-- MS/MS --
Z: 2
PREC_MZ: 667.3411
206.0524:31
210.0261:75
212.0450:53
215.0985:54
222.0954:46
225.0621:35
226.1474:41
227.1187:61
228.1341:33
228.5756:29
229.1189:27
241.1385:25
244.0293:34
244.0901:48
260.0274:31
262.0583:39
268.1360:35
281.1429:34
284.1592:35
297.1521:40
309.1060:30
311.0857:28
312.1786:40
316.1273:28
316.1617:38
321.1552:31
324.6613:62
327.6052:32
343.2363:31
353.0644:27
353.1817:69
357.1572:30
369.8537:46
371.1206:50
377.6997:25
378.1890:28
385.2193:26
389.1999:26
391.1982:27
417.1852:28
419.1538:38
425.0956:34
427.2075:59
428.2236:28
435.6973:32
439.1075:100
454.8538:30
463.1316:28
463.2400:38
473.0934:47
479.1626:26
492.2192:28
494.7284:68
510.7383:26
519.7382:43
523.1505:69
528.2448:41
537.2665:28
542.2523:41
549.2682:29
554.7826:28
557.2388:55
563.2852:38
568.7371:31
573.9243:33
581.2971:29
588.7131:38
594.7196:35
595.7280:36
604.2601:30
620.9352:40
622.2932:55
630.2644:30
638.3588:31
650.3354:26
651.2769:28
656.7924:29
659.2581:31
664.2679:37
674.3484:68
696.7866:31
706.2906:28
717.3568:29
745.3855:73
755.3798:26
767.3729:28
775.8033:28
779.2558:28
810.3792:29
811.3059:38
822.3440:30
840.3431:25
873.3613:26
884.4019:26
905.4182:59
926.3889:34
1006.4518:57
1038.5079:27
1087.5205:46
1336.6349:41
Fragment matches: 674.35 = y6, 745.39 = y7, 905.42 = y8, 1006.45 = y9, 494.73 = y9-H2O++
Leading candidate: TLITC(+57.02)ATETPAR
Match probability: 90%
Molecular formula: C55H96N16O20S
Calculated monoisotopic mass: 1332.6708 Da
Error: -2.3 ppm
Intensity explained: 9%
Backbone bonds with an ion: 4 of 11
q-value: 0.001
From protein: Putative COX1/OXI3 intron 1 protein (AI1, P03875)
Residues: 560-571
Taxon: Saccharomyces cerevisiae
Observed mass: 1332.668 Da

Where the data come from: Origin (species): Saccharomyces cerevisiae. Sample details: material: mitochondria. Proteins were cut into peptides with trypsin. MS/MS acquired on impact II. Where isotope peaks gave a fragment's charge, it was converted to its singly charged m/z.